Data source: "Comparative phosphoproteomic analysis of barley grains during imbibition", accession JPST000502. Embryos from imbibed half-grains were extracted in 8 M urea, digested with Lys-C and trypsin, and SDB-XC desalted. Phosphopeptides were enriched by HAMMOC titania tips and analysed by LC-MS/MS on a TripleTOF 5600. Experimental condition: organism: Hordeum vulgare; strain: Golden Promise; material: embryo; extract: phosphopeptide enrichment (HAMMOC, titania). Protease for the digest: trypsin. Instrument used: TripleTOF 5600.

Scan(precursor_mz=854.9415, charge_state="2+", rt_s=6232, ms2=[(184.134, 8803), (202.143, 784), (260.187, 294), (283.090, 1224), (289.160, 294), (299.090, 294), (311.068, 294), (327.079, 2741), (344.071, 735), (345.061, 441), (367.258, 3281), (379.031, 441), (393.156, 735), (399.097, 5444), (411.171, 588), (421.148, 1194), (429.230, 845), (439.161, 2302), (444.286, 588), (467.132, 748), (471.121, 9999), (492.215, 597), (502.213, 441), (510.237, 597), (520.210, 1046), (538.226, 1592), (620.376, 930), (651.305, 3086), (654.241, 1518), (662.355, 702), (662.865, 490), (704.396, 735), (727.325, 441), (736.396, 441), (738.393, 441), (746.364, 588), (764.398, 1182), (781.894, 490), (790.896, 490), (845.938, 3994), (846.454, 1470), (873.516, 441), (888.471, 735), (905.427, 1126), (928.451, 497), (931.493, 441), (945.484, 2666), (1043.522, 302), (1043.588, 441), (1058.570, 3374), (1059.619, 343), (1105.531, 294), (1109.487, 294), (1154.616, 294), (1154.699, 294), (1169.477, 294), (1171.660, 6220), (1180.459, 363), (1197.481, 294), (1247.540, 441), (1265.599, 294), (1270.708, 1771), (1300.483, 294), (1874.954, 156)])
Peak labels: 421.148 -> b4-H2O+, 439.161 -> b4+, 444.286 -> y4+, 520.210 -> b5-H2O+, 538.226 -> b5+, 651.305 -> b6+, 704.396 -> y12++, 736.396 -> a7+, 764.398 -> b7+, 781.894 -> b14++, 845.938 -> precursor-H2O++, 888.471 -> y7+, 928.451 -> y8-NH3+, 945.484 -> y8+, 1058.570 -> y9+, 1109.487 -> b10+, 1154.616 -> y10-NH3+, 1171.660 -> y10+, 1265.599 -> b11+, 1270.708 -> y11+
Putative IDs:
1. EGDHVIIGQC[+57.0215]RPLSK [0.99]
Modifications: carbamidomethylation on C10
Calculated mass: 1707.8726 Da
Intensity explained: 39%
Bond coverage: 9 of 14
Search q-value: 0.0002